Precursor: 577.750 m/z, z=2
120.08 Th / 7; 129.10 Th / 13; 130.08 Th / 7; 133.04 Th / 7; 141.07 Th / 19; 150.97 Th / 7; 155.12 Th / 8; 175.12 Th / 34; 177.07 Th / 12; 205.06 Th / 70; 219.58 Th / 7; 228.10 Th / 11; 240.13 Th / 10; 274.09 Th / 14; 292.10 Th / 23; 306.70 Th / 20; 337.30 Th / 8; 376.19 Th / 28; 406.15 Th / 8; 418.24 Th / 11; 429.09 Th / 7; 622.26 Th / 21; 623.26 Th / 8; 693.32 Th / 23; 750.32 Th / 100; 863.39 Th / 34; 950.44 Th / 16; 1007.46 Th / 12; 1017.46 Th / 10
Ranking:
#1 M[Oxidation]GSIGAMDSNR 99%
Mods: oxidation on M1
Formula: C43H75N15O18S2
Calculated mass: 1153.4856 Da
Bond coverage: 7 of 10
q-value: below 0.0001
Protein's organism: Cupriavidus metallidurans
Neutral mass: 1153.485 Da
Order not shown by the fragments: G5-A6, M7-D8, S9-N10
Interpreted peaks: 141.07 (b2-CH4SO), 175.12 (y1), 177.07 (a2), 205.06 (b2), 228.10 (b3-CH4SO), 274.09 (b3-H2O), 292.10 (b3), 376.19 (y3), 622.26 (y5), 750.32 (y7), 863.39 (y8), 950.44 (y9), 1007.46 (y10)

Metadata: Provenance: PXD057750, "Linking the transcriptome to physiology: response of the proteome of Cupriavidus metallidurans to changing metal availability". The sample under study is from Cupriavidus metallidurans CH34. Experimental condition: medium: Tris-buffered mineral salt medium with sodium gluconate. The peptides result from digestion with trypsin. For these measurements the instrument was Orbitrap Exploris 480 and fragmentation was done by HCD.